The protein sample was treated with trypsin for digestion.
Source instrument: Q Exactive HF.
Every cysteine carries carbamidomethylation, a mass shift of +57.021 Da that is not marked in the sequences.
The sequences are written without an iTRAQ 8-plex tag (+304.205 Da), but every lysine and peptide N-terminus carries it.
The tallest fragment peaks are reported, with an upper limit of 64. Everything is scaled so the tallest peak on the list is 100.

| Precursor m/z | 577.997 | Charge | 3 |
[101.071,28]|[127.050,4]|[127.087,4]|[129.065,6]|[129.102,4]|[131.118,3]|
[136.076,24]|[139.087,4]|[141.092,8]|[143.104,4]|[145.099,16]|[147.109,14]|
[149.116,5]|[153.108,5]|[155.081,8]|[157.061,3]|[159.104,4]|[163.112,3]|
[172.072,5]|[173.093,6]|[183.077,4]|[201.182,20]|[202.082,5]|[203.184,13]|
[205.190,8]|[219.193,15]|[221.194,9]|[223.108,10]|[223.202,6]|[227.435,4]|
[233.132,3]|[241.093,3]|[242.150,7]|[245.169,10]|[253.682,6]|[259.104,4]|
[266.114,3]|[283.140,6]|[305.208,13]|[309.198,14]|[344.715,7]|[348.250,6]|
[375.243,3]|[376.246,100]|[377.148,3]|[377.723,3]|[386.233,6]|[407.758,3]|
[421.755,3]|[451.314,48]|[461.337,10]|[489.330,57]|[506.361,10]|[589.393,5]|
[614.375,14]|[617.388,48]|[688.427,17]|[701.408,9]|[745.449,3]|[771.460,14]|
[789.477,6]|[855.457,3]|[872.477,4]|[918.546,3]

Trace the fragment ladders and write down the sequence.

Precursor record: m/z 577.997 | charge 3+ | neutral mass 1730.969 Da.

Start at 19.018 (water plus a proton) and follow the y series from the C-terminus:
y1 451.314: +432.296 = K(+304.21)
y2 614.375: +163.061 = Y
y3 701.408: +87.033 = S
y5 872.477: +171.069 = possibly G + N (order not shown)
Remaining mass between the last y ion and MH+: 859.50 = a stretch that the mass alone does not identify

b series read N-terminus first; origin at a proton (1.007):
b1 376.246: +375.239 = A with the terminal +304.21
b2 489.330: +113.084 = L/I
b3 617.388: +128.058 = Q
b4 688.427: +71.039 = A
b5 789.477: +101.050 = T

From b 789.477, y 872.477 and the neutral mass: 71.03 = A

Putting the steps together: ALQATA[171.069]SYK. This is not a full sequence. L stands for leucine or isoleucine, which have the same mass.

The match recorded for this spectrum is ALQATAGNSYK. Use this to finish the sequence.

Gap 171.069 -> GN (171.064)
Whole peptide: calculated 1730.978 Da, measured 1730.969.

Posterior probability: 99%
Annotated peaks: {"376.246": "b1+", "489.330": "b2+", "617.388": "b3+", "451.314": "y1+", "101.071": "imm Q", "136.076": "imm Y", "688.427": "b4+", "614.375": "y2+", "771.460": "b5-H2O+", "305.208": "tag ion", "461.337": "a2+", "701.408": "y3+", "242.150": "internal LQ", "129.065": "internal AG", "789.477": "b5+", "348.250": "a1+", "589.393": "a3+", "172.072": "internal GN", "202.082": "internal NS", "259.104": "internal GNS", "872.477": "y5+", "241.093": "internal GNS-H2O", "855.457": "y5-NH3+"}